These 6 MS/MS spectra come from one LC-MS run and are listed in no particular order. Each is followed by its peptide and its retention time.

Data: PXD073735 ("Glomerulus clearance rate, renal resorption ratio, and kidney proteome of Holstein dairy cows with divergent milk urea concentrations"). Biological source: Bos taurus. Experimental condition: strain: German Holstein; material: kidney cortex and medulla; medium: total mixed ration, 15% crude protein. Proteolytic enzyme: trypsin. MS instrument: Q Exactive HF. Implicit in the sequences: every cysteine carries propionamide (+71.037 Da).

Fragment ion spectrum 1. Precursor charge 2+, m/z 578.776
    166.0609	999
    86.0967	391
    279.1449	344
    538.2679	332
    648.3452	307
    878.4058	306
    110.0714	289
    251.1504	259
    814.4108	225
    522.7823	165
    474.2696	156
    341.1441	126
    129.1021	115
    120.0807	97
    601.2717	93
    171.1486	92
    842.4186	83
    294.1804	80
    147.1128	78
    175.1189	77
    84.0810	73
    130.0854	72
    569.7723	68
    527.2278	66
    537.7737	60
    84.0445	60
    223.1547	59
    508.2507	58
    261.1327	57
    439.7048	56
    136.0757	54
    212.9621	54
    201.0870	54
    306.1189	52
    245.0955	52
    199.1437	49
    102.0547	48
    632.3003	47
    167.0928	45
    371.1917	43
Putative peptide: (fo)-HLPQDPM(ox)FK
Probability: 85%
Next best: another sequence or form (prob. 15%)
Matched peaks:
mz,ion
84.04,Imm-Q-NH3
84.08,Imm-K-NH3
86.10,Imm-L/I
110.07,Imm-H
120.08,Imm-F
129.10,y1-H2O
130.09,y1-NH3
147.11,y1
166.06,b1
245.10,PM(ox) internal
251.15,a2
261.13,b2-H2O
279.14,b2
294.18,y2
341.14,PQD internal
439.70,y7(2+)
474.27,y4-CH4SO
538.27,y4
569.77,precursor-H2O(2+)
601.27,b5-H2O
814.41,y7-CH4SO
878.41,y7
Eluted at 46.2 min

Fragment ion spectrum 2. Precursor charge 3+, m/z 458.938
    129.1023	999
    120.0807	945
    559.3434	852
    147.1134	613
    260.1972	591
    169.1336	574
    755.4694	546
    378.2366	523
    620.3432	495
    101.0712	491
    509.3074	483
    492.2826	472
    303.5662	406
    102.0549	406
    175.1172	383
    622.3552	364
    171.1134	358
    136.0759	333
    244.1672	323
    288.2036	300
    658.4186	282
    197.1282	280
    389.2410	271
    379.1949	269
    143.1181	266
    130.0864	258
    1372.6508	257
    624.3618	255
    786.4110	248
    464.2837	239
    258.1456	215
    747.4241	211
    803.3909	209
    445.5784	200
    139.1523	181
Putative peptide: KYSLQPVAVELK
Probability: 99%
Next best: -
Matched peaks:
mz,ion
101.07,Imm-Q
102.05,Imm-E
129.10,y1-H2O
130.09,y1-NH3
136.08,Imm-Y
147.11,y1
260.20,y2
378.24,y7(2+)
379.19,b3
389.24,y3
492.28,b4
559.34,y5
620.34,b5
658.42,y6
755.47,y7
Eluted at 58.1 min

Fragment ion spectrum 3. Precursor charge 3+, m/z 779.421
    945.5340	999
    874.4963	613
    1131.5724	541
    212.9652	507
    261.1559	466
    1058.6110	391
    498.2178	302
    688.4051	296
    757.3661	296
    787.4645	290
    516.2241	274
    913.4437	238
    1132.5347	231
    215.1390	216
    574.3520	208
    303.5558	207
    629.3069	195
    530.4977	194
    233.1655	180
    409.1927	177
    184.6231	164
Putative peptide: N(deam)GETLLGAINFFIASVNTLVNK
Probability: 95%
Next best: -
Matched peaks:
mz,ion
215.14,TL internal
261.16,y2
498.22,b5-H2O
516.22,b5
574.35,y5
629.31,b6
688.41,y6
757.37,b8
787.46,y7
874.50,y8
945.53,y9
1058.61,y10
1131.57,b11
Eluted at 92.0 min

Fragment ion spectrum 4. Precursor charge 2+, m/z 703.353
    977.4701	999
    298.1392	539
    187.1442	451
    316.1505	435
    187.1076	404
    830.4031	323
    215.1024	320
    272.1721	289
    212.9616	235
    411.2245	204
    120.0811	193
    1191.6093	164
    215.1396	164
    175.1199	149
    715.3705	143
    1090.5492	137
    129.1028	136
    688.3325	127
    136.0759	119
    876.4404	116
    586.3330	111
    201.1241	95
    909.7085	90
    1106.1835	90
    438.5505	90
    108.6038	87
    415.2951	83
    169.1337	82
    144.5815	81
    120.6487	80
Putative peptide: DVTIFDQ(deam)SVQPR
Probability: 90%
Next best: DVTIFDQSVQ(deam)PR (prob. 5%)
Matched peaks (top candidate):
mz,ion
120.08,Imm-F
175.12,y1
187.11,a2
187.14,TI-CO internal
201.12,VT internal
215.10,b2
215.14,TI internal
272.17,y2
298.14,b3-H2O
316.15,b3
411.22,b4-H2O
586.33,y5
715.37,y6
830.40,y7
977.47,y8
1090.55,y9
1191.61,y10
Eluted at 65.1 min

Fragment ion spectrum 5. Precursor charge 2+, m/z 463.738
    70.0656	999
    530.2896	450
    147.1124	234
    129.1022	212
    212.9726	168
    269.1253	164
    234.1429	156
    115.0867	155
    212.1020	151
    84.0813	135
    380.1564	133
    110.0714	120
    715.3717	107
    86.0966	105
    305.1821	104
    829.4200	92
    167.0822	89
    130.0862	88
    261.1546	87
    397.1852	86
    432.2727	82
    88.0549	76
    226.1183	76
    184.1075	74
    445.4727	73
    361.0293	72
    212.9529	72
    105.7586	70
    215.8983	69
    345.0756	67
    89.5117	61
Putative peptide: PNGQPQASK
Probability: 99%
Next best: -
Matched peaks:
mz,ion
70.07,Imm-P
84.08,Imm-K-NH3
129.10,y1-H2O
130.09,y1-NH3
147.11,y1
184.11,a2
212.10,b2
226.12,QP internal
234.14,y2
269.13,b3
305.18,y3
380.16,b4-NH3
397.19,b4
530.29,y5
715.37,y7
829.42,y8
Eluted at 8.1 min

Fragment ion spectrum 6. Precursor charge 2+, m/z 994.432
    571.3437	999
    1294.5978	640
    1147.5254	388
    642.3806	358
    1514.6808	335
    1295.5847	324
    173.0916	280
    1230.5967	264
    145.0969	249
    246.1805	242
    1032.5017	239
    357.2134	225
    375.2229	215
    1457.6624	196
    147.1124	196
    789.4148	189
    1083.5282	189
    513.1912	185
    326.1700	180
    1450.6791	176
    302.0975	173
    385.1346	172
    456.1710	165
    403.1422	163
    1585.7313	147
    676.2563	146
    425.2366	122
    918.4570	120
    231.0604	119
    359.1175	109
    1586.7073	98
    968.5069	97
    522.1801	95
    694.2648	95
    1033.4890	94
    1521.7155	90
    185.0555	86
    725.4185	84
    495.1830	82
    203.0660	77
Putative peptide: TAN(deam)DAGYFDNEM(ox)APVEVK
Probability: 98%
Next best: -
Matched peaks:
mz,ion
145.10,a2
147.11,y1
173.09,b2
203.07,N(deam)D-CO internal
231.06,N(deam)D internal
246.18,y2
302.10,AN(deam)D internal
326.17,PVE internal
357.21,y3-H2O
359.12,DNE internal
375.22,y3
385.13,b4-H2O
403.14,b4
425.24,PVEV internal
456.17,b5-H2O
513.19,b6-H2O
571.34,y5
642.38,y6
676.26,b7-H2O
694.26,b7
725.42,y7-CH4SO
789.41,y7
918.46,y8
968.51,y9-CH4SO
1032.50,y9
1083.53,y10-CH4SO
1147.53,y10
1230.60,y11-CH4SO
1294.60,y11
1450.68,y13-CH4SO
1457.66,y12
1514.68,y13
1521.72,y14-CH4SO
Eluted at 54.4 min